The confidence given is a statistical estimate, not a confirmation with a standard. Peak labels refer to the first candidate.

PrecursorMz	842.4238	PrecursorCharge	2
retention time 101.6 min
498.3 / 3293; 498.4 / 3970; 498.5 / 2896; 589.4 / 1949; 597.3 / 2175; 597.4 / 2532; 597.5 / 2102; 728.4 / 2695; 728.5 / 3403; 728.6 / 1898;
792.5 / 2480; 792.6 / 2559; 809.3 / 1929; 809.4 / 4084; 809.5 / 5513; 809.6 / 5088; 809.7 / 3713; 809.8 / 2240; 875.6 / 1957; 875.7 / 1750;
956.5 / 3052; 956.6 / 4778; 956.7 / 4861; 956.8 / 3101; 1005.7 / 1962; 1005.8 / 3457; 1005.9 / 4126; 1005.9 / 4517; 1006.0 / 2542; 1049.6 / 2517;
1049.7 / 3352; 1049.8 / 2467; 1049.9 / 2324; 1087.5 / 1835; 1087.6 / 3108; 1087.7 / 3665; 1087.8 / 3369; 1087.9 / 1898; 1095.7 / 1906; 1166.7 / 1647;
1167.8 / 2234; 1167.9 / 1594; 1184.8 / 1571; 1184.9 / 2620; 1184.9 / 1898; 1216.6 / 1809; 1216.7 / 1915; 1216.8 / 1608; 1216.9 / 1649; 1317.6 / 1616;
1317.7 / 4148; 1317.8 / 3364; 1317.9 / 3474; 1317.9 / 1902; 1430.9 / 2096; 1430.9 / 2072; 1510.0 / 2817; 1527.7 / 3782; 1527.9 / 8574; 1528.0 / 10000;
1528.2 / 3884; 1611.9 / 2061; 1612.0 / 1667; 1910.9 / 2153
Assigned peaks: y5 = 589.4, y7 +GY = 809.5, y8 +F = 956.7, y9 +M = 1087.7, y10 +E = 1216.7, y11 +T = 1317.7, y12 +L = 1430.9, y13 +P = 1528.0, b5 = 597.4, b6 +M = 728.5, b7 +F = 875.6, b9 +GY = 1095.7, b10 +A = 1166.7, b13 +TEL = 1510.0, y7-NH3 = 792.6
Top hit: [Carbamidomethyl]-VPLTEMFGYATELR [0.40]

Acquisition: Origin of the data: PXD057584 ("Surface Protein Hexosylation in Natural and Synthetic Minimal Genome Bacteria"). Organisms in this study: Mycoplasmoides genitalium G37 and Mycoplasma mycoides subsp. capri str. GM12. Conditions of this sample: strain: JCVI-Syn3A; material: membrane-enriched cell fraction; genotype: synthetic minimal genome; medium: SP4 medium with 3 mg/mL maltose; time: stationary phase; extract: trypsin/Lys-C digest, C18 cleanup. The proteins underwent trypsin digestion. Measured on LTQ Orbitrap Velos Pro. The fragment scans are low resolution (about ±0.5 m/z).